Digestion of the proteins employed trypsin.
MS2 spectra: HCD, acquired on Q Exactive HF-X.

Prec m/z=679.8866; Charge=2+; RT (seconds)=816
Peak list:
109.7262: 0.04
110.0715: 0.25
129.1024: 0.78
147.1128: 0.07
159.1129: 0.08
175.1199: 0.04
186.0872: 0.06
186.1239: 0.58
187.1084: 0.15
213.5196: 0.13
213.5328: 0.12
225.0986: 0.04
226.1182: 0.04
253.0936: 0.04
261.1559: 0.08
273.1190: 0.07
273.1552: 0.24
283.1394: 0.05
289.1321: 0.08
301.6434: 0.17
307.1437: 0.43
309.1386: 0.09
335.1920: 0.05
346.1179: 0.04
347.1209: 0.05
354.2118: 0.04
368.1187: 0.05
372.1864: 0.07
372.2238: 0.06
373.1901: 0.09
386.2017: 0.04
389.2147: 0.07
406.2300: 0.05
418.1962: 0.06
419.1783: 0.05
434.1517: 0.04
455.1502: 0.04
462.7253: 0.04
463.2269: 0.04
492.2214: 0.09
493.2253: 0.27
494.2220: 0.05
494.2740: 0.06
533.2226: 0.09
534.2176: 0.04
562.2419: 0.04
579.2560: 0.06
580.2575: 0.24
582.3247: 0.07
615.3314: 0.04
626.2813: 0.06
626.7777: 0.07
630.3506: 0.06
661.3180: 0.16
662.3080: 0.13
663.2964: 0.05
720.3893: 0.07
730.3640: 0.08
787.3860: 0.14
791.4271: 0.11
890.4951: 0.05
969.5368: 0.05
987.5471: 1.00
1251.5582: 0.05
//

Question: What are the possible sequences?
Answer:
#1 VSGKPVASQVASTK [firm]

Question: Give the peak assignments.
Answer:
y1-H2O+: 129.1024
y1+: 147.1128
a2+: 159.1129
b2+: 187.1084
b3-H2O+: 226.1182
int(SGK): 273.1552
y3+: 335.1920
b4-H2O+: 354.2118
b4+: 372.2238
int(VASQ): 386.2017
y4+: 406.2300
y10++: 494.2740
int(PVASQV): 582.3247
y13++: 630.3506
y7+: 720.3893
y8+: 791.4271
y9+: 890.4951
y10-H2O+: 969.5368
y10+: 987.5471

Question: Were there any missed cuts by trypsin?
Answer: Count: 0.

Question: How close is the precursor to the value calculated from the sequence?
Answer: Against the calculated m/z of 679.8855, the error is +1.6 ppm.

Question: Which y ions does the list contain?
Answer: y1, y3, y4, y7, y8, y9, y10 and y13.

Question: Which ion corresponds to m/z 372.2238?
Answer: At m/z 372.2238: b4+, corresponding to the first 4 residues (VSGK), charge 1+.